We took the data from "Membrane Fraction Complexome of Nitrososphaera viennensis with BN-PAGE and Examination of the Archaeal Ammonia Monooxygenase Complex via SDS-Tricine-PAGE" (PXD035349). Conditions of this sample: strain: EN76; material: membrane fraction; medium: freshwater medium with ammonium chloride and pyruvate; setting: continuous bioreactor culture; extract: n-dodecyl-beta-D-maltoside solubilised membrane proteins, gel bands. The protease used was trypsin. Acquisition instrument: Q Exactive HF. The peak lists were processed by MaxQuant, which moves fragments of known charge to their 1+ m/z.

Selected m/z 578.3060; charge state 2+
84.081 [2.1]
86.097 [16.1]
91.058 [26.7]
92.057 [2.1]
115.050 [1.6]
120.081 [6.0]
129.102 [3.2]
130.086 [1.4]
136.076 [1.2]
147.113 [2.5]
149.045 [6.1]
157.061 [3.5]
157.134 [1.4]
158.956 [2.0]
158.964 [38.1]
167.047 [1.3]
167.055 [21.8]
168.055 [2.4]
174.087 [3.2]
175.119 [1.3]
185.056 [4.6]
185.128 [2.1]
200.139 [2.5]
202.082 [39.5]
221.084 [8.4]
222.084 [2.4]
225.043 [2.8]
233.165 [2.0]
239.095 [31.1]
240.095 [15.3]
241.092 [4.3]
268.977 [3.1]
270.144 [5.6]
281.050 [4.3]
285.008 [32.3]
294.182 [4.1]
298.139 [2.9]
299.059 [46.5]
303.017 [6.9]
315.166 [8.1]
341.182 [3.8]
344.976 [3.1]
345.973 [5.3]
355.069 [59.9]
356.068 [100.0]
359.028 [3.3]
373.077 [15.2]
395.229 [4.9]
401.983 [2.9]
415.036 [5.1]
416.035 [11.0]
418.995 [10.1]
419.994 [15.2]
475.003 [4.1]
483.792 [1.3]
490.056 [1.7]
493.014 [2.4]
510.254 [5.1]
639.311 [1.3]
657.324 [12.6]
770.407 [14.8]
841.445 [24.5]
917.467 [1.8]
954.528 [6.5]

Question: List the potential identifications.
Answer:
- SNIAIFDTFK - 99%

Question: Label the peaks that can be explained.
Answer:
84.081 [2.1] Imm-K-NH3
86.097 [16.1] Imm-L/I
91.058 [26.7] ?
92.057 [2.1] ?
115.050 [1.6] ?
120.081 [6.0] Imm-F
129.102 [3.2] y1-H2O
130.086 [1.4] y1-NH3
136.076 [1.2] ?
147.113 [2.5] y1
149.045 [6.1] ?
157.061 [3.5] ?
157.134 [1.4] ?
158.956 [2.0] ?
158.964 [38.1] ?
167.047 [1.3] ?
167.055 [21.8] ?
168.055 [2.4] ?
174.087 [3.2] a2
175.119 [1.3] ?
185.056 [4.6] b2-NH3
185.128 [2.1] ?
200.139 [2.5] ?
202.082 [39.5] b2
221.084 [8.4] ?
222.084 [2.4] ?
225.043 [2.8] ?
233.165 [2.0] ?
239.095 [31.1] ?
240.095 [15.3] ?
241.092 [4.3] ?
268.977 [3.1] ?
270.144 [5.6] ?
281.050 [4.3] ?
285.008 [32.3] ?
294.182 [4.1] y2
298.139 [2.9] b3-NH3
299.059 [46.5] ?
303.017 [6.9] ?
315.166 [8.1] b3
341.182 [3.8] ?
344.976 [3.1] ?
345.973 [5.3] ?
355.069 [59.9] ?
356.068 [100.0] ?
359.028 [3.3] ?
373.077 [15.2] ?
395.229 [4.9] y3
401.983 [2.9] ?
415.036 [5.1] ?
416.035 [11.0] ?
418.995 [10.1] ?
419.994 [15.2] ?
475.003 [4.1] ?
483.792 [1.3] ?
490.056 [1.7] ?
493.014 [2.4] ?
510.254 [5.1] y4
639.311 [1.3] y5-H2O
657.324 [12.6] y5
770.407 [14.8] y6
841.445 [24.5] y7
917.467 [1.8] ?
954.528 [6.5] y8

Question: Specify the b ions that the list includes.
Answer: b2 and b3.